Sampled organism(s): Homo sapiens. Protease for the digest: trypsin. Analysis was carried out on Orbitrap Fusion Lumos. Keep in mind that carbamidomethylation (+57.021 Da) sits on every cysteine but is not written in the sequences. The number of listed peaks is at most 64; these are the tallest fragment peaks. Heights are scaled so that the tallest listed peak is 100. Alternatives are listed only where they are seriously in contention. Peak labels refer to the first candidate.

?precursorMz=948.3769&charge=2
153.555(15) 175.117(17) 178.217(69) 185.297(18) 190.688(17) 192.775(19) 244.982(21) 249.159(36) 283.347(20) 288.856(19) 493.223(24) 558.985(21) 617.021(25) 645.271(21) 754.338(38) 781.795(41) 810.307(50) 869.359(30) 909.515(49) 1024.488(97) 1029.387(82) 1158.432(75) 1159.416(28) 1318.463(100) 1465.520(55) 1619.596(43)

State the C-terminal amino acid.
R, arginine.

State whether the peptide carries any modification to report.
No, none.

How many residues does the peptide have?
It contains 15 residues.

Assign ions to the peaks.
y1 175.12
a2 249.16
y4 493.22
y6 754.34
y12++ 781.80
y13++ 810.31
y7 869.36
y8 1029.39
y9 1158.43
y10 1318.46
y11 1465.52
y13 1619.60

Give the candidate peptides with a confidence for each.
- IYGPFCECDNFSCAR [99%]

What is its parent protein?
Integrin beta-5 (ITGB5, P18084), residues 543 to 557.

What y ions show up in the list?
y1, y4, y6, y7, y8, y9, y10, y11, y12 and y13.